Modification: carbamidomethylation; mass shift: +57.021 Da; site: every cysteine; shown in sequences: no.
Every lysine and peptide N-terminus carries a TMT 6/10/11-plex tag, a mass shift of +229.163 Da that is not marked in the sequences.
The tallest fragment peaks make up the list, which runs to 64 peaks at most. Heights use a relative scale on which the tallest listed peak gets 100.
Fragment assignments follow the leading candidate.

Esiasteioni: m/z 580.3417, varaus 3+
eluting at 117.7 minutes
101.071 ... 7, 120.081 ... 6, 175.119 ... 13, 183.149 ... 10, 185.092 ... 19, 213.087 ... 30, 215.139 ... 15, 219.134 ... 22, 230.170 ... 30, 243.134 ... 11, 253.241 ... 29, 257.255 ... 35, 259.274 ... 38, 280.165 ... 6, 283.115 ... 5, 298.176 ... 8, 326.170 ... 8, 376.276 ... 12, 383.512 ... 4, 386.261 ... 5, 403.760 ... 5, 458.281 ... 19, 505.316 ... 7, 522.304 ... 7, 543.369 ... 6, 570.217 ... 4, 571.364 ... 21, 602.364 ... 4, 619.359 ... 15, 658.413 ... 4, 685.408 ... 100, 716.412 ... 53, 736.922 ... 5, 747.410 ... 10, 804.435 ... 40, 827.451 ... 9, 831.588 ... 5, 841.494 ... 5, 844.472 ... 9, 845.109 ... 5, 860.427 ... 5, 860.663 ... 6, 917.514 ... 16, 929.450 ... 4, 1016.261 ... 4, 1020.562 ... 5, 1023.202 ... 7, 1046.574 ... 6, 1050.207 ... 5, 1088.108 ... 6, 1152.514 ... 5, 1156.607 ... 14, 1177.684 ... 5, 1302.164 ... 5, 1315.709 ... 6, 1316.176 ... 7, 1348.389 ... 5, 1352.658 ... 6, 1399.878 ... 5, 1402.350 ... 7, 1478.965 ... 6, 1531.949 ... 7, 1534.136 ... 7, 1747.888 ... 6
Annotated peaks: 376.276 -> y1, 505.316 -> y2, 619.359 -> y3, 716.412 -> y4, 844.472 -> y5, 458.281 -> b2, 571.364 -> b3, 685.408 -> b4, 827.451 -> y5-NH3, 543.369 -> a3, 101.071 -> Q immonium, 230.170 -> intact tag
Interpretation: VELNPIQPNEK (99%)
Modified residues: only the fixed ones
Molecular formula: C72[13C]8H133N17[15N]2O23
Calculated mass: 1738.0031 Da
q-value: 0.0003
Species: Mytilus galloprovincialis

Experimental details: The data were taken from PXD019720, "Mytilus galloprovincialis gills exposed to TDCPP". The sample is from Mytilus galloprovincialis. Experimental condition: run type: fraction series; material: gills; mixed conditions: control, solvent control (acetone) and TDCPP 10 µg/L at 7 and 28 days; extract: high pH reversed-phase peptide fraction; fraction: fraction 4. Proteins were digested with trypsin. Spectra were acquired on LTQ Orbitrap Elite.